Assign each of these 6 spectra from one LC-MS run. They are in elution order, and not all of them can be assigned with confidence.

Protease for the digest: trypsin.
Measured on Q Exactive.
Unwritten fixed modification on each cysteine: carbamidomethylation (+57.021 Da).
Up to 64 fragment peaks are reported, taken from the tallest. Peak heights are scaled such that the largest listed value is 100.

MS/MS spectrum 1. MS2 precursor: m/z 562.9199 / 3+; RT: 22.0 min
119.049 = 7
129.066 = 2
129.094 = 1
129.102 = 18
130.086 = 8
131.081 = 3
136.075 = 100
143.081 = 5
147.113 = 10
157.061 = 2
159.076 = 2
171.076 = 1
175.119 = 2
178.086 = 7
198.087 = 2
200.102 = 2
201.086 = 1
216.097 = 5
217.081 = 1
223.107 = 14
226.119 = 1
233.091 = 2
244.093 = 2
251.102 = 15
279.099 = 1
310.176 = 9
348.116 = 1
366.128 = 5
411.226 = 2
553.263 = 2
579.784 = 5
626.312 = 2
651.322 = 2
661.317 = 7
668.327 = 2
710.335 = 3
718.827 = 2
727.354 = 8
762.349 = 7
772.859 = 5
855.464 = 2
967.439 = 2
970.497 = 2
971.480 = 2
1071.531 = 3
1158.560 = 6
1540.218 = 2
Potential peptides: {"YSDYSTDK[Methyl]STNTYK": "very weak, 35%"}
Explained peaks: y1-H2O = 129.10 | y1-NH3 = 130.09 | immonium Y = 136.08 | y1 = 147.11 | int TN-H2O = 198.09 | int TN = 216.10 | int TD = 217.08 | a2 = 223.11 | b2-H2O = 233.09 | b2 = 251.10 | int DY = 279.10 | y2 = 310.18 | b3-H2O = 348.12 | b3 = 366.13 | y3 = 411.23 | y10²⁺ = 579.78 | y5 = 626.31 | y11²⁺ = 661.32 | y12²⁺ = 718.83 | y13²⁺ = 762.35 | y7 = 855.46 | y8 = 970.50 | y9 = 1071.53 | y10 = 1158.56

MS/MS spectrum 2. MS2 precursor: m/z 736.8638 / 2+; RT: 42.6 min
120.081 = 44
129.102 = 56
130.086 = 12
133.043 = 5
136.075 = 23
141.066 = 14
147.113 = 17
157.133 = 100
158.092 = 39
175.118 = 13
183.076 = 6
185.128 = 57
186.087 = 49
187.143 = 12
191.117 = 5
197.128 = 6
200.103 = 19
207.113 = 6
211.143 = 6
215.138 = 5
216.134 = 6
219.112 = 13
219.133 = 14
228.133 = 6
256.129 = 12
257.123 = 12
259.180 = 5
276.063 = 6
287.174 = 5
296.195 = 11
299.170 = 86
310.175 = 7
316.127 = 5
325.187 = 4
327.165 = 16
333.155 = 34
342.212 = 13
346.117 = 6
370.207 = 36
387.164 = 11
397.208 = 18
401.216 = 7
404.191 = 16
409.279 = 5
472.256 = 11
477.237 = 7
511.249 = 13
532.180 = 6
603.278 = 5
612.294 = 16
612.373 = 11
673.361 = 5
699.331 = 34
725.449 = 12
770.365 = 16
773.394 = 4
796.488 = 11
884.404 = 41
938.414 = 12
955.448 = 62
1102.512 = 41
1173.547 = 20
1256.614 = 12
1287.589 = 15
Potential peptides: {"AINAFANASTNSYK selected as M+1": "very strong, 99%"}
Explained peaks: immonium F = 120.08 | y1-H2O = 129.10 | y1-NH3 = 130.09 | immonium Y = 136.08 | y1 = 147.11 | a2 = 157.13 | int NA-CO = 158.09 | b2 = 185.13 | int NA = 186.09 | int AF-CO = 191.12 | int AF = 219.11 | int IN = 228.13 | int ANA = 257.12 | b3 = 299.17 | y2 = 310.18 | int NAF = 333.16 | a4 = 342.21 | b4 = 370.21 | y3 = 397.21 | int NAFA = 404.19 | y4 = 511.25 | y5 = 612.29 | y6 = 699.33 | y7 = 770.37 | b8 = 773.39 | y8 = 884.40 | y9-NH3 = 938.41 | y9 = 955.45 | y10 = 1102.51 | y11 = 1173.55 | y12 = 1287.59

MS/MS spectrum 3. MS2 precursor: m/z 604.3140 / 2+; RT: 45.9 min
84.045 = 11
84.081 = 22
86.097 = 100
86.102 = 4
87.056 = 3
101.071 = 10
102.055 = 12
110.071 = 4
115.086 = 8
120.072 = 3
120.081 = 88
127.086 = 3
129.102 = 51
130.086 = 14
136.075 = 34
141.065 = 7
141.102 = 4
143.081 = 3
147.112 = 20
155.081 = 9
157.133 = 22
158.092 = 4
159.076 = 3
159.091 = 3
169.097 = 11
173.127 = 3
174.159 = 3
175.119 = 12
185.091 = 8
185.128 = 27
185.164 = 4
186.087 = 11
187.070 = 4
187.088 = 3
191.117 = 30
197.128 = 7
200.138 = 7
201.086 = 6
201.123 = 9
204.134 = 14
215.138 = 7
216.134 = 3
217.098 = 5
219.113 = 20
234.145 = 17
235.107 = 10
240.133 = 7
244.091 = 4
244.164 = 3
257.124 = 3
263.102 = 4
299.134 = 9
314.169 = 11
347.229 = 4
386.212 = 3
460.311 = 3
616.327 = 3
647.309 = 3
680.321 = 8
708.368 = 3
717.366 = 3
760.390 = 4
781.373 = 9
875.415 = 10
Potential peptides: {"AFIDLNGQNSK selected as M+1": "strong, 85%"}
Explained peaks: immonium Q-NH3 = 84.05 | immonium K-NH3 = 84.08 | immonium L/I = 86.10 | immonium N = 87.06 | immonium Q = 101.07 | immonium F = 120.08 | y1-H2O = 129.10 | y1-NH3 = 130.09 | y1 = 147.11 | int GQ-CO = 158.09 | int GQ = 186.09 | int GQ M+1 = 187.09 | a2 = 191.12 | y2-H2O = 216.13 | b2 = 219.11 | y2 = 234.15 | y6 = 647.31 | y7 = 760.39 | y8 = 875.42

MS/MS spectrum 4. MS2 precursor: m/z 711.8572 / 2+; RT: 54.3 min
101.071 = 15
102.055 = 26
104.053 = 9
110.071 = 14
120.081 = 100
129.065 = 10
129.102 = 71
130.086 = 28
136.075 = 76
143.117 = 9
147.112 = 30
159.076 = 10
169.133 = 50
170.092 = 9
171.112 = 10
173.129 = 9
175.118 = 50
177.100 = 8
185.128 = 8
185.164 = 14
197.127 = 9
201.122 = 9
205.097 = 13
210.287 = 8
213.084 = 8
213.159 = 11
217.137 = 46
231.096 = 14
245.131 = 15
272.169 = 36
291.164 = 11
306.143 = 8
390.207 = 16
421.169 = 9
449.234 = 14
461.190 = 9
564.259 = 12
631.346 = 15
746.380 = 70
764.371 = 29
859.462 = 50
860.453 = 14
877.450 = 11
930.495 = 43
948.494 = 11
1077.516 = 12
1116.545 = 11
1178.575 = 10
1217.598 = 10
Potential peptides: {"FGTDAAIDQLGGTR selected as M+1": "very strong, 99%"}
Explained peaks: immonium Q = 101.07 | immonium F = 120.08 | y1 = 175.12 | a2 = 177.10 | b2 = 205.10 | b3 = 306.14 | y4 = 390.21 | b4 = 421.17 | y6 = 631.35 | y7 = 746.38 | y8 = 859.46 | y9 = 930.50 | y11 = 1116.55 | y12 = 1217.60

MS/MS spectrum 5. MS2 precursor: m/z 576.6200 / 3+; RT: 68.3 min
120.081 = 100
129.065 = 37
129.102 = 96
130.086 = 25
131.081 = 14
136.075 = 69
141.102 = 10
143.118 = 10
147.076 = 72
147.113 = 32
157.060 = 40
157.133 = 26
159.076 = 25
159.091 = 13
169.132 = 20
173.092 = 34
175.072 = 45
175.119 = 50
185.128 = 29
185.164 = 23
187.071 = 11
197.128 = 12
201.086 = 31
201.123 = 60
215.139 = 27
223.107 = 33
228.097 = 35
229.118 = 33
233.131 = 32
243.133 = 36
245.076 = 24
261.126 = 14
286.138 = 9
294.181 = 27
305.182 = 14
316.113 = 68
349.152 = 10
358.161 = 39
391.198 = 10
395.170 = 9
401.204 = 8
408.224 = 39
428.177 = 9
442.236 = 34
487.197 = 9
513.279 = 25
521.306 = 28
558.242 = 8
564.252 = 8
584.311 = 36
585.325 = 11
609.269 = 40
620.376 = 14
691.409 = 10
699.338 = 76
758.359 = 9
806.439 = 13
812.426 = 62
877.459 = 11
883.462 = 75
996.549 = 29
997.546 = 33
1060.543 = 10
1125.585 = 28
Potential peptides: {"SSAEDIELAIDAAH[Oxidation]AAK": "weak, 50%"}
Explained peaks: y1-H2O = 129.10 | y1-NH3 = 130.09 | a2 = 147.08 | y1 = 147.11 | b2-H2O = 157.06 | b2 = 175.07 | y2-NH3 = 201.12 | b3-H2O = 228.10 | int AED = 316.11 | int EDI = 358.16 | y4 = 442.24 | y5 = 513.28 | y6 = 584.31 | y7 = 699.34 | y8 = 812.43 | y9 = 883.46 | y10 = 996.55 | y10 M+1 = 997.55 | y11 = 1125.59

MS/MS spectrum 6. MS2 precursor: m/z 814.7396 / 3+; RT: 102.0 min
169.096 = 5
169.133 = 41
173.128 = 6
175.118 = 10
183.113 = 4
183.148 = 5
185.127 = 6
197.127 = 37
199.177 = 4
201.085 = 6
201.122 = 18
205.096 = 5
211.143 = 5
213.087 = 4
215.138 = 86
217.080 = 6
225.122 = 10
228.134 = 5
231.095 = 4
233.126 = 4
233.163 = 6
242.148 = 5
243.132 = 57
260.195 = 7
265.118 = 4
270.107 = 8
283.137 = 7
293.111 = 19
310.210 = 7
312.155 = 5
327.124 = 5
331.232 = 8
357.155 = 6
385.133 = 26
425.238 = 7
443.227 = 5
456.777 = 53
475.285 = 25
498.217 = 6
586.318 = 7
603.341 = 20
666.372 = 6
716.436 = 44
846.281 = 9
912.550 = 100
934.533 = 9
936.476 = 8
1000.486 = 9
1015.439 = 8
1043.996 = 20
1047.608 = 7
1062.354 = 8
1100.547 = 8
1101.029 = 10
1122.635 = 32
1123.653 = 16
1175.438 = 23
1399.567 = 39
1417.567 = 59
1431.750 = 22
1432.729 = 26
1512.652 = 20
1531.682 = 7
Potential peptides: {"ELLSEYEFPGDDLPVIQGSALK + a sodium ion in place of a proton (+21.982 Da) (site open)": "strong, 90%"}
Explained peaks: int PV-CO = 169.13 | int LP-CO = 183.15 | int AL = 185.13 | int PV = 197.13 | y4-NH3²⁺ = 201.12 | int LP = 211.14 | a2 = 215.14 | int SE = 217.08 | b2-H2O = 225.12 | int IQ = 242.15 | b2 = 243.13 | y2 = 260.20 | int EY-CO = 265.12 | int EY = 293.11 | int LPV = 310.21 | y3 = 331.23 | b4-H2O = 425.24 | y9²⁺ = 456.78 | y5 = 475.29 | y6-NH3 = 586.32 | y6 = 603.34 | y7 = 716.44 | y9 = 912.55 | y18²⁺ = 1000.49 | y19²⁺ = 1044.00 | y20²⁺ = 1100.55 | y11-H2O = 1122.64 | b12-H2O = 1399.57 | b12 = 1417.57 | y14 = 1431.75 | b13-H2O = 1512.65